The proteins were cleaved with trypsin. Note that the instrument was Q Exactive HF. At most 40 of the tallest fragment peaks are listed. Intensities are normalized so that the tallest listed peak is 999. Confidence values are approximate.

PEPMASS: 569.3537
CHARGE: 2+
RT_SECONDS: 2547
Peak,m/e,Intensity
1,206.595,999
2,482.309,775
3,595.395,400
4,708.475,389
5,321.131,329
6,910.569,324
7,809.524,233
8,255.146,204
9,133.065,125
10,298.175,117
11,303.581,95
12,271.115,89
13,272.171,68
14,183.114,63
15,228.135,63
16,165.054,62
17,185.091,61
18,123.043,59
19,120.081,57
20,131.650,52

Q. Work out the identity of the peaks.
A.
272.17,y2+
482.31,y4+
595.40,y5+
708.48,y6+
809.52,y7+
910.57,y8+
228.14,b3+
255.15,y2-NH3+

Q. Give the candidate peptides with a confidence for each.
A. GAVTTLLPLPR
How sure: confident, 99%

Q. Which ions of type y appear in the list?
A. y2, y4, y5, y6, y7 and y8.

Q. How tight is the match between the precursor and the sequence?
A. Calc. m/z 569.3531, error +1.0 ppm.

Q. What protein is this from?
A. Dolichyl-phosphooligosaccharide-protein glycotransferase 1 (aglB1, Q8U4D2), residues 598 to 608.